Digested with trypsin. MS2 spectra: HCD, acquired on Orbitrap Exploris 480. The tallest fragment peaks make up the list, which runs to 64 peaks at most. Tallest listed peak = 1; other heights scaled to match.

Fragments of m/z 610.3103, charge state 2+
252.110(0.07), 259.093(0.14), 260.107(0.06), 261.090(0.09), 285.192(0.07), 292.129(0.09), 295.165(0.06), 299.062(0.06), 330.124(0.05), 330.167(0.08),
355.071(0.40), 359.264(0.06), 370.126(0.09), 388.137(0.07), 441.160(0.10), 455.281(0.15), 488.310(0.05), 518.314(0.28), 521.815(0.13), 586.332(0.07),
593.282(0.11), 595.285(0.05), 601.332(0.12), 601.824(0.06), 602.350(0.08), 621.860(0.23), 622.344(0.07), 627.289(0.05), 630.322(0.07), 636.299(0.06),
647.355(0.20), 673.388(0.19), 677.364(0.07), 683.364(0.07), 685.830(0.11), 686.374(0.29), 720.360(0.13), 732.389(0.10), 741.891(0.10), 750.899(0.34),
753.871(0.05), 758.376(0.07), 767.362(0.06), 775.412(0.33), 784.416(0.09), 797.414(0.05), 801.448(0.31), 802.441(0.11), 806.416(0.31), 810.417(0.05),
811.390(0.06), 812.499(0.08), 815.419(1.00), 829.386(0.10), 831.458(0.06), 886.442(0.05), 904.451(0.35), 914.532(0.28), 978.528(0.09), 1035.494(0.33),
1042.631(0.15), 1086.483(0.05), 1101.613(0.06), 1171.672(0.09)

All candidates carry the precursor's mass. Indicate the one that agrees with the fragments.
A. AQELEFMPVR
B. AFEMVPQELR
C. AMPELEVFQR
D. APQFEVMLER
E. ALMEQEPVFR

Candidate E. Match counts for b and y ions: 0 for A, 0 for B, 0 for C, 1 for D and 5 for E.

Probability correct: 0.99
Identified fragments: [(518.314, "y4"), (647.355, "y5"), (775.412, "y6"), (904.451, "y7"), (1035.494, "y8"), (630.322, "y5-17"), (758.376, "y6-17"), (886.442, "y7-18")]